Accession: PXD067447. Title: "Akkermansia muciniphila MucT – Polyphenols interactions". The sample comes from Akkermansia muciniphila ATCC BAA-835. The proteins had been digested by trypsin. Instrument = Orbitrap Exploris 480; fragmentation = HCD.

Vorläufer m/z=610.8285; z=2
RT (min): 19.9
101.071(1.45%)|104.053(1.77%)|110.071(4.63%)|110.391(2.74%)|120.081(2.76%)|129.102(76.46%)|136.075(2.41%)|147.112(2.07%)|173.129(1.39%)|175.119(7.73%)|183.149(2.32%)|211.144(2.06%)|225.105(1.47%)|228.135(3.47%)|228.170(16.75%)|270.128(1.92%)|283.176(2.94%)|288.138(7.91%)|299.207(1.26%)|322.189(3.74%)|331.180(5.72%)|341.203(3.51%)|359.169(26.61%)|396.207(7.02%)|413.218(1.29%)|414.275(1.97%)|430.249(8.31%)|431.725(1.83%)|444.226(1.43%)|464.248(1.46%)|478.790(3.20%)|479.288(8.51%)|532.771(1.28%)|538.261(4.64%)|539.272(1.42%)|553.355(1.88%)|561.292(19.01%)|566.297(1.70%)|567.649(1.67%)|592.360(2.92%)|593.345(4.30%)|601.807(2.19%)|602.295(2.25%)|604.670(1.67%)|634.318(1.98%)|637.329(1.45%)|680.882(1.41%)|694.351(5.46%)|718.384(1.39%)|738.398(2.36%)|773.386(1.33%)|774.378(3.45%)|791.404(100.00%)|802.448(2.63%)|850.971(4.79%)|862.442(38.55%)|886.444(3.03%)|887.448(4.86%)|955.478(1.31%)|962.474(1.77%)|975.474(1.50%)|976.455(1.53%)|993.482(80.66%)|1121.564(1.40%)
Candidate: VKMAPGVSFER
How sure: very high, 99%
Mods: none
Precursor error: +3.4 ppm
Matched intensity: 60%
Cleavages seen: 8 of 10
Species: Akkermansia muciniphila
Fragment matches: 791.40 (y7), 993.48 (y9), 862.44 (y8), 561.29 (y10 2+), 228.17 (b2), 430.25 (b4), 175.12 (y1), 396.21 (y7 2+), 331.18 (internal-KMA), 694.35 (y6), 538.26 (y4), 341.20 (b3-H2O), 774.38 (y7-NH3), 120.08 (immonium F), 211.14 (b2-NH3), 431.73 (y8 2+), 104.05 (immonium M), 976.46 (y9-NH3), 975.47 (y9-H2O), 637.33 (y5), 773.39 (y7-H2O), 413.22 (b4-NH3)